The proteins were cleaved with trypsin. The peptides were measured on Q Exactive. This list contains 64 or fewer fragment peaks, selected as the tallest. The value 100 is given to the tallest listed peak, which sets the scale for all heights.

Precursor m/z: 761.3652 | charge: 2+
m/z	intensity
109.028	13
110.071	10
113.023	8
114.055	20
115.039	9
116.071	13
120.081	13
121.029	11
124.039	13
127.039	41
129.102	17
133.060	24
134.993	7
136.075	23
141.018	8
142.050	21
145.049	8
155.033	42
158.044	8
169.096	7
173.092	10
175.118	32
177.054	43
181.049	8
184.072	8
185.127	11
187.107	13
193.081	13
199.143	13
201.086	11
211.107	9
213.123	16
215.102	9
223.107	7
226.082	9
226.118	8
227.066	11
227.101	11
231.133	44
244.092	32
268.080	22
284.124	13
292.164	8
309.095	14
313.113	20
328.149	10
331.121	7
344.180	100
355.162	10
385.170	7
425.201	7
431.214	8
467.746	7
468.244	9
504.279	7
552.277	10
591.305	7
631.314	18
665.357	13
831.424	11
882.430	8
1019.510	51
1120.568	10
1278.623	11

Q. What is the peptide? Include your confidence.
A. DQSATPQELYVDR
P(correct): 99%

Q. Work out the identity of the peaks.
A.
m/z 175.12: y1+ +R
m/z 552.28: y4+ +YVD
m/z 665.36: y5+ +L
m/z 1019.51: y8+ +PQE
m/z 1120.57: y9+ +T
m/z 1278.62: y11+ +SA
m/z 244.09: b2+ +DQ
m/z 331.12: b3+ +S
m/z 226.08: b2-H2O+
m/z 227.07: b2-NH3+
m/z 313.11: b3-H2O+
m/z 355.16: int(PQE)
m/z 468.24: int(PQEL)
m/z 136.08: immonium Y

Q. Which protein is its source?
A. Cell wall protein phiA (phiA, A2R2S8), residues 82 to 94.

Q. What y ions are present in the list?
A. y1, y4, y5, y8, y9 and y11.

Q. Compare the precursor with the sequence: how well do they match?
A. That is an error of +3.4 ppm, since the calculated m/z is 761.3626.